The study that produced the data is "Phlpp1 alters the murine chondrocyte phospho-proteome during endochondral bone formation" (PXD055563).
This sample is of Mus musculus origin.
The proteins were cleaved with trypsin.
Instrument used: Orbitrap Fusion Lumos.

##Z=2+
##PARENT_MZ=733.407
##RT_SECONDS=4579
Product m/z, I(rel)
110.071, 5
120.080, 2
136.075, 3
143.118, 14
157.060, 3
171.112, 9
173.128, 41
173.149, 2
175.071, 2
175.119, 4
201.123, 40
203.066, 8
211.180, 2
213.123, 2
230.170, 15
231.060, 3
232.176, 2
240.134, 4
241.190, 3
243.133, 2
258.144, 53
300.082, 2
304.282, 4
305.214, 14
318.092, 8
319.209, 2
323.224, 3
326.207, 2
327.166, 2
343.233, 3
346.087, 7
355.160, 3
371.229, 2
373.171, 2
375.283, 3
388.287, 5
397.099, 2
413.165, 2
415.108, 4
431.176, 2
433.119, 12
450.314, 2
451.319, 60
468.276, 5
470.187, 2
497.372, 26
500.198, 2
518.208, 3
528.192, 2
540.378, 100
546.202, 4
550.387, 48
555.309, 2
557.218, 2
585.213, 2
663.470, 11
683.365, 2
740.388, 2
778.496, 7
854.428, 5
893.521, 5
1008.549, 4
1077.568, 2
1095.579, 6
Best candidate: SLGLSDDDIVK(+304.21)
Confidence: 99%
Other candidates: n/a
PTMs: a TMTpro tag on K11; Intensity explained: 61%; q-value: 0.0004; Organism: Mus musculus; Observed mass: 1464.799 Da; Order not fixed by the main ion series: S1-L2
Fragment assignments: 143.118 = internal LG-CO | 171.112 = internal LG | 173.128 = a2 | 175.071 = internal SD-CO | 201.123 = b2 | 203.066 = internal SD | 231.060 = internal DD | 240.134 = b3-H2O | 258.144 = b3 | 300.082 = internal SDD-H2O | 305.214 = tag ion | 318.092 = internal SDD | 343.233 = a4 | 346.087 = internal DDD | 371.229 = b4 | 373.171 = internal GLSD | 431.176 = internal LSDD | 433.119 = internal SDDD | 451.319 = y1 | 550.387 = y2 | 663.470 = y3 | 778.496 = y4 | 893.521 = y5 | 1008.549 = y6 | 1077.568 = y7-H2O | 1095.579 = y7